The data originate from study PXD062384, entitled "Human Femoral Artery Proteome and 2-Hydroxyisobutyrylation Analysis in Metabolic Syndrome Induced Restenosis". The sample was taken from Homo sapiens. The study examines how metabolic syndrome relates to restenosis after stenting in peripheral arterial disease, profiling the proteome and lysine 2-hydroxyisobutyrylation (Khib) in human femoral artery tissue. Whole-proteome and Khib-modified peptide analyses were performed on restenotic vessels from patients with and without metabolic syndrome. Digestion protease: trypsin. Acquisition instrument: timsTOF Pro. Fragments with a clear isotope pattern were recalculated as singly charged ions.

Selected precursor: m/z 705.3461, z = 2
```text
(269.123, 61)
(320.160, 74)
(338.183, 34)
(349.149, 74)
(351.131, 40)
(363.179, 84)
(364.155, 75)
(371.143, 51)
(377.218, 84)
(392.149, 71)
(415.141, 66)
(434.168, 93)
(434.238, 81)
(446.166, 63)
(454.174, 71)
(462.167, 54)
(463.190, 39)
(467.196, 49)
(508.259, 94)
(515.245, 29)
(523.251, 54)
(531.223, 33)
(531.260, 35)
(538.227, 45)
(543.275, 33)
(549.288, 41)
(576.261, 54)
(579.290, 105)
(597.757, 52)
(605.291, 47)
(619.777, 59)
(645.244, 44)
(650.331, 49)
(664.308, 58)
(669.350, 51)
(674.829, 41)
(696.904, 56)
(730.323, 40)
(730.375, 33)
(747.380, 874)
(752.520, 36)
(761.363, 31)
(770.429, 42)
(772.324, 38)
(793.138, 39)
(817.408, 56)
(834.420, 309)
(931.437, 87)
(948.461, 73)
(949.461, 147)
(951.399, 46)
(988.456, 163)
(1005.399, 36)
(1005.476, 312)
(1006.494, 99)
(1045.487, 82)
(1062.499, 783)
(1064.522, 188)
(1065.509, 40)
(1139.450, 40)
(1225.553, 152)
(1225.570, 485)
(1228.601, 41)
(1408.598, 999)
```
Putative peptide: AIYGGNSPAAMTTR 0.99
Modified residues: none
Molecular formula: C59H96N18O20S
Monoisotopic mass: 1408.6769 Da
Precursor mass error: +0.5 ppm
Cleavages seen: 10 of 13
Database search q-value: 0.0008
Organism: Homo sapiens
Precursor neutral mass: 1408.678 Da
Peptide ends: one end was not made by the enzyme
Residues the ladder does not order: A1-I2, T12-R14
Ions assigned: 747.380 (y7); 1062.499 (y11); 1225.570 (y12); 1005.476 (y10); 834.420 (y8); 988.456 (y10-NH3); 579.290 (y5); 508.259 (y4); 931.437 (y9-NH3); 377.218 (y3); 1045.487 (y11-NH3); 948.461 (y9); 650.331 (y6)